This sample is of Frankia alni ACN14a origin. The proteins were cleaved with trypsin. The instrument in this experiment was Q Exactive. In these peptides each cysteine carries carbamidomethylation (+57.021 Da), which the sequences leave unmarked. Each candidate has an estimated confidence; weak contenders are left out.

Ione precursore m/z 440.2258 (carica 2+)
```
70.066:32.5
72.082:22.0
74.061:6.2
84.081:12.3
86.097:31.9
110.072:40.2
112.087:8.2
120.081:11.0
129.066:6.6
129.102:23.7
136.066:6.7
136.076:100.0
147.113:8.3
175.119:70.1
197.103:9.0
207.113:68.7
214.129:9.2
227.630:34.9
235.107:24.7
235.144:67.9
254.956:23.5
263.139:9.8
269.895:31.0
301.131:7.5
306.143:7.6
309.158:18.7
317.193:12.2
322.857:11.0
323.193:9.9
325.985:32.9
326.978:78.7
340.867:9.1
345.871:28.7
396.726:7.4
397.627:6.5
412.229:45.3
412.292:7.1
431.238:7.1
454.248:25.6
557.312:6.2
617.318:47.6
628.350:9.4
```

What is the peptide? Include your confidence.
YVYHAAR - 0.90

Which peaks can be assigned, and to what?
175.119 [y1] | 317.193 [y3] | 454.248 [y4] | 227.630 [y4 2+] | 617.318 [y5] | 309.158 [y5 2+] | 263.139 [b2] | 235.144 [a2] | 301.131 [int. YH] | 72.082 [V immonium] | 110.072 [H immonium] | 112.087 [R-NH3 immonium] | 136.076 [Y immonium]

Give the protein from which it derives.
Esterase (FRAAL0236, Q0RU30), residues 140 to 146.

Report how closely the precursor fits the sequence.
With a calculated m/z of 440.2272, the error comes to -3.2 ppm.

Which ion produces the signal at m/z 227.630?
That peak, m/z 227.630, is y4 2+: the last 4 residues (HAAR), charge 2+.